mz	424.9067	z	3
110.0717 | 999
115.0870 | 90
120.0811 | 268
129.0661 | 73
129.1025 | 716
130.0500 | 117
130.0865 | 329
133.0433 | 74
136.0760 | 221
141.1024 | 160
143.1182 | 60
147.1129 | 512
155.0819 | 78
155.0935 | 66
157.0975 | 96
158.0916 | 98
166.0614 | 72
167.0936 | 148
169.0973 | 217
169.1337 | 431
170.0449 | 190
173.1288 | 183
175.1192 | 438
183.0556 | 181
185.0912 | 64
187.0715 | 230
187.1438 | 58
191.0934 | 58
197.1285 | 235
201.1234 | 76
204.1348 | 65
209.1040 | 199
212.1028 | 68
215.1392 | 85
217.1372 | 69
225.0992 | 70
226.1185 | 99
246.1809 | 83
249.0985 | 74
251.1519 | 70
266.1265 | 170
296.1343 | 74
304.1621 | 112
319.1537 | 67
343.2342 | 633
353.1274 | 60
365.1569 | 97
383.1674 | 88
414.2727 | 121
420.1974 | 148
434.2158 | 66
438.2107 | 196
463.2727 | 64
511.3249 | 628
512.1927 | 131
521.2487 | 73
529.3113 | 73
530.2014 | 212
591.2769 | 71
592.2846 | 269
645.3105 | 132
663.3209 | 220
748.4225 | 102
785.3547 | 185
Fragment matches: y1 +K = 147.11 | y2 +V = 246.18 | y3 +P = 343.23 | y4 +A = 414.27 | y5 +P = 511.32 | b2 +HQ = 266.13 | b4 +AT = 438.21 | b6 +PG = 592.28 | b7 +A = 663.32 | y1-H2O = 129.10 | y1-NH3 = 130.09 | b2-NH3 = 249.10 | b3-H2O = 319.15 | b4-H2O = 420.20 | b7-H2O = 645.31 | internal GA = 129.07 | internal PA-CO = 141.10 | internal PG = 155.08 | internal PA = 169.10 | internal VP-CO = 169.13 | internal VP = 197.13 | internal PGA = 226.12 | Imm-H = 110.07
Possible identities:
#1 HQATPGAVPAPVK (very strong)
Formula: C57H93N17O16
Theoretical neutral mass: 1271.6986 Da
Precursor error: -0.3 ppm
Intensity explained: 58%
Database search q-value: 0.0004
Protein: Uncharacterized protein LOC118269000 isoform X4 (LOC118269000, A0A9R0EK25)
Residues: 105-117
Order not shown by the fragments: H1-Q2, A3-T4, P5-G6

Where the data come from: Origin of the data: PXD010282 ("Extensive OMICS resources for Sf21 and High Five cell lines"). Species in the dataset: Spodoptera frugiperda and Trichoplusia ni. The sample: strain: Sf21; material: cells; extract: tryptic peptides, high pH reversed-phase prefractionated; method: MaxQuant Andromeda peak list, HCD FTMS. The digestion used trypsin. These are deconvoluted peaks, so an ion of higher charge, the precursor included, can appear at its 1+ m/z.